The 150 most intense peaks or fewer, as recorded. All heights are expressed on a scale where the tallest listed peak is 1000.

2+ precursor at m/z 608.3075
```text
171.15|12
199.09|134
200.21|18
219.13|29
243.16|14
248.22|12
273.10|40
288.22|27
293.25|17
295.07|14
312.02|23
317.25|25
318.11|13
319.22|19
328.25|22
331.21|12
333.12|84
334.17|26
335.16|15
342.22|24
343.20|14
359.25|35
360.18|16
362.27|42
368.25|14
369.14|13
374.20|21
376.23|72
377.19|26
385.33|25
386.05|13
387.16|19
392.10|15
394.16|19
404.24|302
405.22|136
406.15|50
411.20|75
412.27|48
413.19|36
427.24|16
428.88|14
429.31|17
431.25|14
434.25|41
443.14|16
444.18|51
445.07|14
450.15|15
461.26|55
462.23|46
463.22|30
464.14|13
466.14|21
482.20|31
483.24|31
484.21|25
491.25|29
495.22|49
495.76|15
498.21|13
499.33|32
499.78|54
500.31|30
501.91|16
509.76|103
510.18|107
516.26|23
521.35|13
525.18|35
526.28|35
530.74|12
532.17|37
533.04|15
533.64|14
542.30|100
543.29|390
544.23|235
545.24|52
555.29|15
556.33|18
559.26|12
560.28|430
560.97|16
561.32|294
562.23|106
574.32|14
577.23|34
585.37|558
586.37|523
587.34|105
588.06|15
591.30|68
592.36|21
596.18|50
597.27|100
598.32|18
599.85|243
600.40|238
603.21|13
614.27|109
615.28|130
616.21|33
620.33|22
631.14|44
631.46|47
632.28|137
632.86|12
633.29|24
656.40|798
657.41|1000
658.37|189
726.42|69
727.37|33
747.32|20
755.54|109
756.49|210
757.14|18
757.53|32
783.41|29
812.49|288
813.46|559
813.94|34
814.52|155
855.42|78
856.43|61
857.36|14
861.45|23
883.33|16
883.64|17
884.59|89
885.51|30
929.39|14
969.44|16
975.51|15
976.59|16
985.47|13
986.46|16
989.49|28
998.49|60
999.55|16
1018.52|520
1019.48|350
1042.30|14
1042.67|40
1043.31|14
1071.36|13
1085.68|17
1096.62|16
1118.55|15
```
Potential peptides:
  MSNAGVAPEAIR 99%
Chemical formula: C50H86N16O17S
Monoisotopic mass: 1214.6078 Da
Mass error: -6.0 ppm
Cleavages seen: 8 of 11
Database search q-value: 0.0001
Source protein: phosphoenolpyruvate carboxylase (AB1Y20_013305, A0AB34IN59)
Protein positions: 132-143
Organism: Prymnesium parvum
Measured neutral mass: 1214.600 Da
Annotated peaks: b2 at 219.13, y2 at 288.22, b3 at 333.12, y3-NH3 at 342.22, y3 at 359.25, a4 at 376.23, b4 at 404.24, b5-NH3 at 444.18, b5-NH3 M+1 at 445.07, b5 at 461.26, y10++ at 499.33, b6-H2O at 542.30, b6 at 560.28, y5 at 585.37, b7-NH3 at 614.27, b7 at 631.46, y6 at 656.40, y7 at 755.54, y8 at 812.49

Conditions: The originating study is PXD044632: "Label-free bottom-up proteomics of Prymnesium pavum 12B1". Sample from Prymnesium parvum. Sample conditions: strain: 12B1; material: lyophilized cell pellet; extract: tryptic peptides (urea/SDS lysate). Peptides were generated by digestion with trypsin. MS2 spectra: CID, acquired on Orbitrap Fusion. Fragments were measured at unit resolution, so match them within 0.5 m/z.